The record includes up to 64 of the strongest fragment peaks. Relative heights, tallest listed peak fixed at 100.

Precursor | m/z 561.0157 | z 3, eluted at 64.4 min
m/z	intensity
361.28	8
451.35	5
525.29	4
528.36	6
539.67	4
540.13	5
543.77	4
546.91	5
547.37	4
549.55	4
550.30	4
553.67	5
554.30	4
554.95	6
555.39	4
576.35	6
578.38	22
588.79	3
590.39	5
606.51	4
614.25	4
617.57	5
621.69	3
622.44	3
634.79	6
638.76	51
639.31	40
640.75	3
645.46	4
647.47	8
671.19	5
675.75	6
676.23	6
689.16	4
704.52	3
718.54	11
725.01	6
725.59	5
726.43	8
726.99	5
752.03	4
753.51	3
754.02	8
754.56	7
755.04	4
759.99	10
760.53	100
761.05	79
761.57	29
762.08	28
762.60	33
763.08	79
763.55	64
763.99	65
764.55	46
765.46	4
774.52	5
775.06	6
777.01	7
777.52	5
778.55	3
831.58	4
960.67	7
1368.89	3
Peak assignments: 361.28 = y3++ +NK(tmtpro)R | 553.67 = y7++ | 645.46 = y9++ +LA | 576.35 = b3 +(tmtpro)-SLA | 647.47 = b4 +A | 718.54 = b5 +A | 831.58 = b6 +L | 960.67 = b7 +E | 754.02 = b9++ +NK(tmtpro) | 704.52 = y3-NH3
Likeliest peptide: (tmtpro)-SLAAALENK(tmtpro)R
P(correct): 0.90
Runners-up: none
Modified residues: a TMTpro tag on the N-terminus and a TMTpro tag on K9
Chemical formula: C61[13C]14H131N17[15N]4O21
Error: +4.4 ppm
Explained intensity: 7%
Bond coverage: 7 of 9
Protein: Glutathione hydrolase (LOC700936, A0A5F7ZVA7)
Protein positions: 168-177
Species: Macaca mulatta
Precursor neutral mass: 1680.025 Da
Residues whose order the peaks leave open: L2-A3, N8-K9

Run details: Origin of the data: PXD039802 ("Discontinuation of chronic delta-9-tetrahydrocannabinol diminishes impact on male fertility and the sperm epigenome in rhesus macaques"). In terms of species, the sample is from Macaca mulatta. For digestion, trypsin was used. MS used: Orbitrap Fusion. MS2 resolution: low (0.5 m/z tolerance).